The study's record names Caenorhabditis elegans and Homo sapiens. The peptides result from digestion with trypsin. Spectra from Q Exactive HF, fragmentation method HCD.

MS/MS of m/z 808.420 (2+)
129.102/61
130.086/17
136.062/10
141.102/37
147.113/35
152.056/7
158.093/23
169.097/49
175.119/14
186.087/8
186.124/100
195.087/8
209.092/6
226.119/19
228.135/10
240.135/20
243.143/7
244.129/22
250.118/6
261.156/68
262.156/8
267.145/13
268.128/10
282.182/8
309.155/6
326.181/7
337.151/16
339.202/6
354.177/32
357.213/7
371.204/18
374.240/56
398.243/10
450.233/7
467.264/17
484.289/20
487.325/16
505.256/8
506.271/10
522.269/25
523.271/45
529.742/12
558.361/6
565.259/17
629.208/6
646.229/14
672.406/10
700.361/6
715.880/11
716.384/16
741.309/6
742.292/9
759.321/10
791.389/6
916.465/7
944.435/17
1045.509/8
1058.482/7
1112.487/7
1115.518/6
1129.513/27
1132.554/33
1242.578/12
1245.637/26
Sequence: NAK[Carbamidomethyl]LSEEDNAILNK
How sure: 90%
Lower-ranked matches: nothing close
Intensity explained: 56%
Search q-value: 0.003
Organism: Caenorhabditis elegans
Annotation:
| m/z | ion |
|---|---|
| 261.156 | y2 |
| 129.102 | y1-H2O |
| 374.240 | y3 |
| 147.113 | y1 |
| 1132.554 | y10 |
| 354.177 | b3-NH3 |
| 1129.513 | b10 |
| 1245.637 | y11 |
| 158.093 | a2 |
| 244.129 | y2-NH3 |
| 484.289 | b4 |
| 371.204 | b3 |
| 467.264 | b4-NH3 |
| 130.086 | y1-NH3 |
| 565.259 | b10++ |
| 944.435 | b8 |
| 487.325 | y4 |
| 716.384 | y12++ 13C |
| 529.742 | b9++ |
| 715.880 | y12++ |
| 228.135 | int(LN) |
| 672.406 | y6 |
| 186.087 | b2 |
| 1045.509 | y9 |
| 243.143 | y2-H2O |
| 1058.482 | b9 |
| 916.465 | y8 |
| 1112.487 | b10-NH3 |
| 357.213 | y3-NH3 |
| 450.233 | y8-NH3++ |
| 700.361 | b6 |
| 558.361 | y5 |
| 1115.518 | y10-NH3 |